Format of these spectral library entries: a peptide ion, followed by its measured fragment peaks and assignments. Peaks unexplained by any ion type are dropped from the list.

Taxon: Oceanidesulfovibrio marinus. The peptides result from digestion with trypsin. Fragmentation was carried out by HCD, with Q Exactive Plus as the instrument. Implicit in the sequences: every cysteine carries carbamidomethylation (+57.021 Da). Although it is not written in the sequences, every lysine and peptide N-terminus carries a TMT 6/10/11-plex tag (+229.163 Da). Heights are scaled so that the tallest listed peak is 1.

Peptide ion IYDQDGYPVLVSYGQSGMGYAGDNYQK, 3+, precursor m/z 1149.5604
136.0755;0.397 [Y immonium]
169.1333;0.261 [PV-CO internal]
186.0871;0.028 [GQ internal]
193.0968;0.026 [GY-CO internal]
197.1282;0.301 [PV internal]
213.1593;0.029 [VL internal]
216.0977;0.029 [QS internal]
221.0918;0.033 [GY internal]
223.1074;0.066 [SY-CO internal]
230.1699;0.084 [intact tag]
251.1023;0.077 [SY internal]
273.1189;0.049 [GQS internal]
308.1232;0.026 [SYG internal]
310.2118;0.288 [PVL internal]
343.2536;0.050 [b(1)]
349.1498;0.056 [YGQ internal]
376.2750;0.350 [y(1)]
409.2800;0.067 [PVLV internal]
436.1821;0.056 [SYGQ internal]
496.3123;0.030 [PVLVS internal]
504.3335;0.244 [y(2)]
506.3156;0.035 [b(2)]
621.3439;0.136 [b(3)]
667.3968;0.124 [y(3)]
749.4017;0.042 [b(4)]
781.4403;0.219 [y(4)]
864.4291;0.157 [b(5)]
896.4662;0.093 [y(5)]
921.4509;0.217 [b(6)]
953.4880;0.471 [y(6)]
1024.5253;0.403 [y(7)]
1056.5197;0.145 [a(7)]
1066.5033;0.046 [b(7)-H2O]
1084.5139;1.000 [b(7)]
1181.5649;0.026 [b(8)]
1187.5887;0.112 [y(8)]
1244.6095;0.312 [y(9)]
1252.6396;0.026 [a(9)]
1280.6346;0.271 [b(9)]
1375.6508;0.054 [y(10)]
1393.7191;0.146 [b(10)]
1432.6715;0.121 [y(11)]
1492.7874;0.195 [b(11)]
1519.7032;0.089 [y(12)]
1561.8063;0.027 [b(12)-H2O]
1579.8179;0.041 [b(12)]
1704.7850;0.055 [y(14)]
1954.8741;0.028 [y(16)]
Posterior probability: 0.99

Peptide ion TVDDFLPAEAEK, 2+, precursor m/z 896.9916
120.0808;0.171 [F immonium]
230.1698;0.971 [intact tag]
331.2169;0.251 [b(1)]
376.2749;0.640 [y(1)]
430.2859;0.196 [b(2)]
505.3168;0.143 [y(2)]
545.3123;0.569 [b(3)]
576.3539;0.293 [y(3)]
660.3395;0.754 [b(4)]
807.4078;0.379 [b(5)]
873.4868;1.000 [y(6)]
887.9841;0.269 [p-H2O++]
920.4920;0.654 [b(6)]
986.5687;0.157 [y(7)]
1133.6395;0.325 [y(8)]
1248.6675;0.231 [y(9)]
Posterior probability: 0.99

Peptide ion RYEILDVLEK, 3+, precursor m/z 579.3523
229.1178;0.025 [LD internal]
230.1700;0.122 [intact tag]
339.6917;0.163 [b(3)++]
376.2750;0.345 [y(1)]
396.2338;0.054 [b(4)++]
452.7758;0.093 [b(5)++]
487.3071;0.034 [y(2)-H2O]
505.3178;0.381 [y(2)]
510.2893;1.000 [b(6)++]
559.8237;0.186 [b(7)++]
573.3467;0.048 [p-H2O+++]
616.3656;0.078 [b(8)++]
618.4015;0.261 [y(3)]
661.3500;0.034 [b(3)-NH3]
678.3762;0.024 [b(3)]
680.8870;0.039 [b(9)++]
717.4701;0.183 [y(4)]
774.4341;0.042 [b(4)-NH3]
791.4623;0.077 [b(4)]
832.4972;0.064 [y(5)]
1002.5443;0.034 [b(6)-NH3]
1019.5707;0.081 [b(6)]
1118.6394;0.031 [b(7)]
Posterior probability: 0.99

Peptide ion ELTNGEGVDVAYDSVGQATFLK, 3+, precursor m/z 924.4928
120.0806;0.086 [F immonium]
136.0755;0.418 [Y immonium]
186.0868;0.099 [GQ internal]
187.1074;0.108 [SV internal]
215.1022;0.105 [VD internal]
230.1698;0.363 [intact tag]
235.1070;0.094 [AY internal]
272.1235;0.203 [GVD internal]
286.1391;0.085 [EGV internal]
348.1181;0.203 [YDS-H2O internal]
350.1338;0.128 [AYD internal]
366.1283;0.078 [YDS internal]
376.2748;1.000 [y(1)]
489.3591;0.622 [y(2)]
573.3414;0.113 [b(3)]
636.4272;0.394 [y(3)]
687.3884;0.111 [b(4)]
737.4750;0.647 [y(4)]
744.4052;0.084 [b(5)]
808.5107;0.388 [y(5)]
873.4503;0.271 [b(6)]
930.4710;0.235 [b(7)]
936.5704;0.110 [y(6)]
993.5921;0.644 [y(7)]
1029.5414;0.258 [b(8)]
1144.5674;0.455 [b(9)]
1243.6357;0.295 [b(10)]
1314.6741;0.277 [b(11)]
Posterior probability: 0.99